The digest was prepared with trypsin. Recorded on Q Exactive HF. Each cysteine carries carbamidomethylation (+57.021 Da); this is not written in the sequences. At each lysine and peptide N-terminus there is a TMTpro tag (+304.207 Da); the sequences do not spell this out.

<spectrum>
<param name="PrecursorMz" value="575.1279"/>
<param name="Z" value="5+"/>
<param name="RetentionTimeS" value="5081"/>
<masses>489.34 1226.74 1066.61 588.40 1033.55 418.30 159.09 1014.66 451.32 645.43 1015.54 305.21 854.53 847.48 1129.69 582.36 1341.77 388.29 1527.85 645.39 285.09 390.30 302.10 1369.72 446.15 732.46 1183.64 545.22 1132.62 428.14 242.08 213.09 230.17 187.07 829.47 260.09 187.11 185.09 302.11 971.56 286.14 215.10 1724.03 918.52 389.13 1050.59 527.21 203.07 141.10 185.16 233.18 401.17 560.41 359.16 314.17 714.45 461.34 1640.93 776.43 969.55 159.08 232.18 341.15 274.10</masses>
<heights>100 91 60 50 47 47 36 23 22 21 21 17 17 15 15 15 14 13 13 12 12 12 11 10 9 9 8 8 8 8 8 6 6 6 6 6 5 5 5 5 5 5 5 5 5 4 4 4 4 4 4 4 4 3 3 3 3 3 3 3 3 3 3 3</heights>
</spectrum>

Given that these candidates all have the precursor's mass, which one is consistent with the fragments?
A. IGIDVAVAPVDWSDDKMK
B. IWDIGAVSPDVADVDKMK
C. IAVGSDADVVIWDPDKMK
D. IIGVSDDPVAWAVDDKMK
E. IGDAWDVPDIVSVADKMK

Final answer: C, IAVGSDADVVIWDPDKMK. Count the b and y ions that match: 6 for A, 5 for B, 17 for C, 6 for D and 5 for E.

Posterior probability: 99%
Peak assignments: 159.08 is internal DA-CO, 159.09 is imm(W), 185.09 is internal DP-CO, 187.07 is internal DA, 187.11 is internal DV-CO, 203.07 is internal SD, 213.09 is internal DP, 215.10 is internal DV, 242.08 is internal GSD-H2O, 260.09 is internal GSD, 274.10 is internal SDA, 286.14 is internal ADV, 302.10 is internal DAD, 302.11 is internal WD, 305.21 is whole tag, 314.17 is internal DVV, 359.16 is internal VGSD, 389.13 is internal SDAD, 390.30 is a1, 401.17 is internal DADV, 418.30 is b1, 451.32 is y1, 461.34 is a2, 489.34 is b2, 560.41 is a3, 582.36 is y2, 588.40 is b3, 645.39 is internal PDK, 645.43 is b4, 714.45 is b5-H2O, 732.46 is b5, 776.43 is internal PDKM, 829.47 is b6-H2O, 847.48 is b6, 918.52 is b7, 1014.66 is y3, 1015.54 is b8-H2O, 1033.55 is b8, 1129.69 is y4, 1132.62 is b9, 1183.64 is y16-NH3++, 1226.74 is y5, 1341.77 is y6, 1527.85 is y7, 1640.93 is y8